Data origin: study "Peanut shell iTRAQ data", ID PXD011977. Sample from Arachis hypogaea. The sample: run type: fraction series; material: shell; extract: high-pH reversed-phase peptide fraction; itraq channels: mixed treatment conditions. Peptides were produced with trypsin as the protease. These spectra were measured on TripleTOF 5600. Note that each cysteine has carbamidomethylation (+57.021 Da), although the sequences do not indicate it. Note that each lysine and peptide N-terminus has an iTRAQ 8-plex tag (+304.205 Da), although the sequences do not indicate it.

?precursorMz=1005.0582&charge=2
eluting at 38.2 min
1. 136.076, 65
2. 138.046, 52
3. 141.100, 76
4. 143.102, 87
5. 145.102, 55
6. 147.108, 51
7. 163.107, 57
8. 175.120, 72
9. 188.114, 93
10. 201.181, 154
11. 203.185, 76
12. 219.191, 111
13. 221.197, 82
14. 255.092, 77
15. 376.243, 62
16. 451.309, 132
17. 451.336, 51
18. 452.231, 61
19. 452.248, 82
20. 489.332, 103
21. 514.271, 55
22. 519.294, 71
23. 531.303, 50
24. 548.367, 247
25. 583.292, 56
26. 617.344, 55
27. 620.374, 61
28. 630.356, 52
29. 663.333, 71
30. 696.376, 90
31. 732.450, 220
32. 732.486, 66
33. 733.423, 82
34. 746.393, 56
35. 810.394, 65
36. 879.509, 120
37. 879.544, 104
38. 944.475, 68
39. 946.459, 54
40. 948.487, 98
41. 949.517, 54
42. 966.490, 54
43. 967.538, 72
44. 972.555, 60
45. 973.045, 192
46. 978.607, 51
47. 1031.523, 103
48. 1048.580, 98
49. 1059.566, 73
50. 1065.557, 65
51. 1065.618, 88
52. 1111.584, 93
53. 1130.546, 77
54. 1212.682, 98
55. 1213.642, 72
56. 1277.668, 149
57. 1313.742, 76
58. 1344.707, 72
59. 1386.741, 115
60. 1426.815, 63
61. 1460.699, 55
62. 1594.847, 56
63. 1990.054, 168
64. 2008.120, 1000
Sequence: M[+15.9949]MLTFSVFPSPK
ID confidence: 0.95
Other candidates: MM[+15.9949]LTFSVFPSPK (0.05)
Calculated mass: 2008.0987 Da; Mass error: +1.6 ppm; Explained intensity: 30%; Bond coverage: 10 of 11
Interpreted peaks for the first candidate: 451.309 is y1; 452.248 is b1; 548.367 is y2; 583.292 is b2; 696.376 is b3; 732.450 is y4; 879.509 is y5; 944.475 is b5; 973.045 is precursor-CH4SO^2; 978.607 is y6; 1031.523 is b6; 1048.580 is y7-NH3; 1065.618 is y7; 1212.682 is y8; 1277.668 is b8; 1313.742 is y9; 1426.815 is y10